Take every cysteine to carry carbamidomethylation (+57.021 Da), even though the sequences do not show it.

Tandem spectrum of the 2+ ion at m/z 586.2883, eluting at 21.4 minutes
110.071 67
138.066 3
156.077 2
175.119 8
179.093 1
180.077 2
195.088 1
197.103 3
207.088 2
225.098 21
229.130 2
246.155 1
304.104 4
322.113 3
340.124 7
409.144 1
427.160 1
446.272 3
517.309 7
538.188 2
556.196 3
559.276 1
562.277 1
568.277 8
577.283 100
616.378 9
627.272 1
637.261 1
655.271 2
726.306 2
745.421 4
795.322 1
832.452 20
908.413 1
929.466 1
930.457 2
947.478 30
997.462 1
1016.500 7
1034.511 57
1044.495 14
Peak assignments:
mz,ion
175.119,y1 +R
246.155,y2 +A
446.272,y4 +SL
517.309,y5 +A
616.378,y6 +V
745.421,y7 +E
832.452,y8 +S
947.478,y9 +D
1034.511,y10 +S
225.098,b2 +HS
340.124,b3 +D
427.160,b4 +S
556.196,b5 +E
655.271,b6 +V
726.306,b7 +A
997.462,b10 +SLA
229.130,y2-NH3
929.466,y9-H2O
930.457,y9-NH3
1016.500,y10-H2O
207.088,b2-H2O
322.113,b3-H2O
409.144,b4-H2O
538.188,b5-H2O
637.261,b6-H2O
795.322,b8-H2O
908.413,b9-H2O
197.103,a2
627.272,a6
577.283,precursor-H2O^2
110.071,imm. H
Top hit: HSDSEVASLAR [99%]
Calculated mass: 1170.5629 Da
Precursor mass error: -0.7 ppm
Share of listed intensity explained: 91%
Cleavages seen: 9 of 10
Measured neutral mass: 1170.562 Da
Order taken from the database: S8-L9

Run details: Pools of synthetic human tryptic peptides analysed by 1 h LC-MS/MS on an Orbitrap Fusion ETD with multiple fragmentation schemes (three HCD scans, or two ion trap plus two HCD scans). Sample conditions: run type: standard. Fragmentation = HCD. No biological sample was used; the peptides were synthesised.